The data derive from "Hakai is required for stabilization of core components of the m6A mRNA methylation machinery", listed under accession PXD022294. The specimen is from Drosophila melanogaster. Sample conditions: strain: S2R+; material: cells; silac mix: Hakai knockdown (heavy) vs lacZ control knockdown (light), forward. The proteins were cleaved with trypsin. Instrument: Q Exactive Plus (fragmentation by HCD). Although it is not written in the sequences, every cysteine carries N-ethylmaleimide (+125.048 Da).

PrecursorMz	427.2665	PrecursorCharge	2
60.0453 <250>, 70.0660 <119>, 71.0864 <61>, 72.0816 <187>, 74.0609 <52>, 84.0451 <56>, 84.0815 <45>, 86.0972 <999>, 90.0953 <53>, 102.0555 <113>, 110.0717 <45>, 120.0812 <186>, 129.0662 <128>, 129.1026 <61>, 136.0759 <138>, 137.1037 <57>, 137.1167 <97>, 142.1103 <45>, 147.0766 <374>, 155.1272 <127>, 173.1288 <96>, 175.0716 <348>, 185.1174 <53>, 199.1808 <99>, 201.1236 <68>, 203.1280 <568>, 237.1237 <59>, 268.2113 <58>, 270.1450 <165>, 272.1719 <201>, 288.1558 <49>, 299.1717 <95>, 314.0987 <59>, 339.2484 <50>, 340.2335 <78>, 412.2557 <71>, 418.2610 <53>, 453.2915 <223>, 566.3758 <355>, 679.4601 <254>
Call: SSLINALK[Label:13C(6)15N(2)] [0.50] / SSILNAIK[Label:13C(6)15N(2)] [0.50]
I/L variants: identical fragment masses.
Neutral mass: 852.518 Da
What each peak is (first sequence): 60.0453 is a1; 86.0972 is Imm-L/I; 137.1167 is y1-H2O; 147.0766 is a2; 155.1272 is y1; 173.1288 is internal SL-CO; 175.0716 is b2; 201.1236 is internal SL; 268.2113 is y2; 270.1450 is b3-H2O; 288.1558 is b3; 299.1717 is internal INA; 339.2484 is y3; 340.2335 is y6²⁺; 412.2557 is internal LINA; 418.2610 is precursor-H2O²⁺; 453.2915 is y4; 566.3758 is y5; 679.4601 is y6